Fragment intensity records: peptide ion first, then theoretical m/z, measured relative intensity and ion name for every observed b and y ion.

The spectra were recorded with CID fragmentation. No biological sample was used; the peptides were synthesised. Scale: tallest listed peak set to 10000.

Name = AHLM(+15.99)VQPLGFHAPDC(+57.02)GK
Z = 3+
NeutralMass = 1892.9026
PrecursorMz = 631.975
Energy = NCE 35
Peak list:
204.134=100 y2
209.103=2000 b2
284.649=100 b5++
288.626=100 y5++
322.187=1400 b3
324.145=100 y6++
348.679=300 b6++
364.165=1500 y3
392.674=800 y7++
397.205=500 b7++
466.208=600 y8++
469.223=600 b4
479.192=200 y4
482.258=400 b9++
494.719=1100 y9++
551.261=700 y10++
555.792=1400 b10++
568.291=1000 b5
576.245=2800 y5
599.787=3701 y11++
624.321=2500 b11++
647.282=1700 y6
659.840=1600 b12++
663.817=300 y12++
696.350=1700 b6
708.366=100 b13++
713.351=1500 y13++
765.880=3401 b14++
784.341=1200 y7
786.869=2000 y14++
793.403=200 b7
843.411=10000 y15++
845.895=800 b15++
874.406=500 b16++
906.487=500 b8
931.409=200 y8
963.508=500 b9
988.431=700 y9
1101.515=100 y10
1110.576=600 b10
1198.567=500 y11

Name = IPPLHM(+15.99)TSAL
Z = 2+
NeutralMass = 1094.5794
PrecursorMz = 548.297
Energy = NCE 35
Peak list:
203.139=300 y2
211.144=1000 b2
391.219=400 y4
421.281=200 b4
443.229=900 y8++
447.231=300 b8++
482.750=2800 b9++
491.755=10000 y9++
538.254=300 y5
558.340=200 b5
675.313=400 y6
705.375=300 b6
788.397=100 y7
806.423=300 b7
885.450=5498 y8
893.455=500 b8
964.492=500 b9
982.503=400 y9

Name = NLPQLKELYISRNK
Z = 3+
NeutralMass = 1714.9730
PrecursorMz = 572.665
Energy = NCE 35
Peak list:
228.134=200 b2
447.264=200 y7++
504.289=200 y4
617.373=200 y5
696.404=100 y11++
744.930=10000 y12++
780.436=100 y6

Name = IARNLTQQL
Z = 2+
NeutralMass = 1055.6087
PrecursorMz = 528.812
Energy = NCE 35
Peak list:
185.128=200 b2
228.140=200 b4++
260.160=1600 y2
341.230=600 b3
388.219=700 y3
399.235=600 b7++
436.751=200 y7++
455.272=1400 b4
463.264=10000 b8++
472.270=1000 y8++
489.267=1500 y4
568.357=2100 b5
602.351=200 y5
669.404=2300 b6
716.394=400 y6
797.463=4500 b7
872.495=400 y7
925.521=400 b8
943.532=200 y8